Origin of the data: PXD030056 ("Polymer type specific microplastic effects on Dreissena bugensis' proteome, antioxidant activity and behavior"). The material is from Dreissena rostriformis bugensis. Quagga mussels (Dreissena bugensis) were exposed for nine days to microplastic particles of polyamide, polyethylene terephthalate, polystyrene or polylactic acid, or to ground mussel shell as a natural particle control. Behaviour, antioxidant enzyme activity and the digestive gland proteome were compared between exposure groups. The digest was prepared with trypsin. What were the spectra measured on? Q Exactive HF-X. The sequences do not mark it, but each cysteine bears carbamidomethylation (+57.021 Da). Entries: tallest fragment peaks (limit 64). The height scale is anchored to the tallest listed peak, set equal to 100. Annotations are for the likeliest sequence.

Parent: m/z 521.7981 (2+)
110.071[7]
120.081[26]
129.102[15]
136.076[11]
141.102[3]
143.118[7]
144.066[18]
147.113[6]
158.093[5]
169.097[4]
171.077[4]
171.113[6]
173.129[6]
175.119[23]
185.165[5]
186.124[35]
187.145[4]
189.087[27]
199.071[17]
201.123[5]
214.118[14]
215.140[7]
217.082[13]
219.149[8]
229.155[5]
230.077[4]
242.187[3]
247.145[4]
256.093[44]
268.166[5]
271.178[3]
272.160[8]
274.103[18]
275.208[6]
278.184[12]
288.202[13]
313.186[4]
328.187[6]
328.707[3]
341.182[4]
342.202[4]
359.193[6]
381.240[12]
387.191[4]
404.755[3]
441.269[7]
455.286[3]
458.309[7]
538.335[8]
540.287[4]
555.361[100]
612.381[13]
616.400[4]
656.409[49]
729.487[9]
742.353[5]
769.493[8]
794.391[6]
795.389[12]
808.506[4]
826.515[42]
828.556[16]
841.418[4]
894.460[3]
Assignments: 143.12 GL-CO internal, 158.09 y1-NH3, 171.11 GL internal, 175.12 y1, 187.15 LT-CO internal, 189.09 a2, 199.07 b2-H2O, 215.14 LT internal, 217.08 b2, 256.09 b3-H2O, 268.17 PGL internal, 271.18 y2-NH3, 272.16 TGL internal, 274.10 b3, 278.18 y5 2+, 288.20 y2, 328.71 y6 2+, 359.19 a4, 387.19 b4, 404.76 y8-H2O 2+, 458.31 y4, 538.34 y5-NH3, 555.36 y5, 656.41 y6, 769.49 y7, 808.51 y8-H2O, 826.52 y8
Candidate sequences:
1. DTGLTPGLLR (99%)
Formula: C45H79N13O15
Theoretical neutral mass: 1041.5819 Da
Share of listed intensity explained: 59%
Bond coverage: 7 of 9
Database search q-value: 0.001
Source protein: Ropporin-1-like protein (DPMN_000666, A0A9D4MIF9)
Location: 73-82
Residues the ladder does not order: D1-T2, G7-L8